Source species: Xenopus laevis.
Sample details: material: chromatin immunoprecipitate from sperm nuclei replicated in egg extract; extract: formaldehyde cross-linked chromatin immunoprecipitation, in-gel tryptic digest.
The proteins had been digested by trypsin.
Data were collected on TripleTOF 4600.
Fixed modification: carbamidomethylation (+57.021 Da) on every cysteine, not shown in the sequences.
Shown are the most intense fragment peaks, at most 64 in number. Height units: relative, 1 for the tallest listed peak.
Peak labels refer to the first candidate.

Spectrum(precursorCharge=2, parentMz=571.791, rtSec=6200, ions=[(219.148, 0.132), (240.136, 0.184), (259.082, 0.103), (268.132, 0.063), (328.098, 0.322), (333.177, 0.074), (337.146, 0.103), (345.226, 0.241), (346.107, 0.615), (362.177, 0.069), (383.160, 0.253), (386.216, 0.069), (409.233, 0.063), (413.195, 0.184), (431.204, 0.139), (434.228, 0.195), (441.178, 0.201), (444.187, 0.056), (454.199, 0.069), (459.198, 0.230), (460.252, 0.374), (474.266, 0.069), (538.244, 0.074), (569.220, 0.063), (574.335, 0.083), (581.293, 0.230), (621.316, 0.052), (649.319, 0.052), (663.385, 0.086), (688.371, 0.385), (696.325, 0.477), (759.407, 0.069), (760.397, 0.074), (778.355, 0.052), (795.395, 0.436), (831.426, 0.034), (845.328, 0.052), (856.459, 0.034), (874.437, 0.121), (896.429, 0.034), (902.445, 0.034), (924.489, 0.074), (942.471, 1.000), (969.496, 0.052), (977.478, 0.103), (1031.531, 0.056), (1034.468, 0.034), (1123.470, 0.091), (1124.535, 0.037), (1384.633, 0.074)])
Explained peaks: 333.177 -> y3, 434.228 -> y4, 581.293 -> y5, 696.325 -> y6, 795.395 -> y7, 942.471 -> y8, 778.355 -> y7-NH3, 362.177 -> int. FVD
Ranking:
  SLFVDFTGEK 70%
  SIFVDFTGEK 30%
I/L variants: identical fragment masses.
Measured neutral mass: 1141.567 Da